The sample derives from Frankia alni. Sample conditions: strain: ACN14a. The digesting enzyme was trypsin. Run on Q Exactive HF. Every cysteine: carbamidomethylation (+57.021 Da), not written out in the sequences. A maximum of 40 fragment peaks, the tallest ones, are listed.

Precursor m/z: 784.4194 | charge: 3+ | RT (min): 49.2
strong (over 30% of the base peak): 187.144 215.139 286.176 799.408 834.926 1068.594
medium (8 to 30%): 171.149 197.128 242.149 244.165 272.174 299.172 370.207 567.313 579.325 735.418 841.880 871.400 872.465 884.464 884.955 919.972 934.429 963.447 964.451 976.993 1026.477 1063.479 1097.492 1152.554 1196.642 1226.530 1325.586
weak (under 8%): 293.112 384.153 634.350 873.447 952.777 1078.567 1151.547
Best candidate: TLALNAVAGGTDAQPVHGVVFTGR 0.99
Calculated monoisotopic mass: 2350.2393 Da
Precursor error: -1.3 ppm
Matched intensity: 64%
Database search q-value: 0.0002
Source protein: UTP--glucose-1-phosphate uridylyltransferase (galU, Q0RC10)
Position in protein: 241-264
Taxon: Frankia alni
Assignments: 187.144 [a2], 197.128 [b2-H2O], 215.139 [b2], 242.149 [AVA internal], 286.176 [b3], 299.172 [ALN internal], 370.207 [ALNA internal], 567.313 [b6-NH3], 579.325 [y5], 634.350 [y12^2], 735.418 [y7], 799.408 [y16^2], 834.926 [y17^2], 872.465 [y8], 884.464 [y18^2], 919.972 [y19^2], 976.993 [y20^2], 1068.594 [y10], 1196.642 [y11]